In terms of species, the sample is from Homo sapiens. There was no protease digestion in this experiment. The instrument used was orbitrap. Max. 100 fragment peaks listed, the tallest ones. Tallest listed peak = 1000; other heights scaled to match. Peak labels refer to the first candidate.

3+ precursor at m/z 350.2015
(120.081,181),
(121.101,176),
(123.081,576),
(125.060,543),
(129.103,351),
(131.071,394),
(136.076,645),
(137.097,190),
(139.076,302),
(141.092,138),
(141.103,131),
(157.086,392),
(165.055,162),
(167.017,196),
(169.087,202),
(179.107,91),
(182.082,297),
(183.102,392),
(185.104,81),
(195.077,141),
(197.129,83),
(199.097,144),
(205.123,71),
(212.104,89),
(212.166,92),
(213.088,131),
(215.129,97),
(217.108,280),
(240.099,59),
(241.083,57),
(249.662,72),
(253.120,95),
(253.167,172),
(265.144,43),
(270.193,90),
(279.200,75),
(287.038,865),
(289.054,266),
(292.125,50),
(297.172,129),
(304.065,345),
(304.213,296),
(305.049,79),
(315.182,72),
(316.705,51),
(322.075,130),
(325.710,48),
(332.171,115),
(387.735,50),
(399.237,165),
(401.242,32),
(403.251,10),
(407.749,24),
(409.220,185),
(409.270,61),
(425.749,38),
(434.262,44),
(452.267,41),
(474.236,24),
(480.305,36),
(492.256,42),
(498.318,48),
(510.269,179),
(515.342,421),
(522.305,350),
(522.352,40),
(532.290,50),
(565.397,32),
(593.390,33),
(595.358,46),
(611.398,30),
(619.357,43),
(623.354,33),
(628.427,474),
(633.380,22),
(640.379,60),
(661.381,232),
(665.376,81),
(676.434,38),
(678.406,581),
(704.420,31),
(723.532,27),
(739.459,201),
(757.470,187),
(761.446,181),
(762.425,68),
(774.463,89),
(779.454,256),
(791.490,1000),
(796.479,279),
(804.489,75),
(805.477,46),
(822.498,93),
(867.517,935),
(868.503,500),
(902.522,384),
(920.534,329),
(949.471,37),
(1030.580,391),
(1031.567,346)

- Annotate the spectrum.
  Imm-Y (136.076), y(1) (182.082), b(2)-H2O (240.099), b(2)-NH3 (241.083), y(2) (253.120), y(6)-NH3^2 (387.735), internal-ELR (399.237), y(3) (409.220), b(7)-NH3^2 (425.749), b(7)^2 (434.262), b(4)-NH3 (510.269), y(4) (522.305), b(5)-NH3 (623.354), b(5) (640.379), y(5)-NH3 (661.381), y(5) (678.406), y(6)-NH3 (774.463), b(6)-NH3 (779.454), y(6) (791.490), b(6) (796.479), b(7) (867.517), y(7)-H2O (902.522), y(7) (920.534)

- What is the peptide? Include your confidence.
  1. QELRLRAY [firm, 99%]

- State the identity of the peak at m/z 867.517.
  The signal at m/z 867.517 is annotated b(7): the first 7 residues (QELRLRA), charge 1+.

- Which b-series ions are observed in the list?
  b5, b6 and b7.

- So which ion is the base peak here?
  The ion observed at m/z 791.490 is y(6). It represents the last 6 residues (LRLRAY), charge 1+.

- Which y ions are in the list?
  y1, y2, y3, y4, y5, y6 and y7.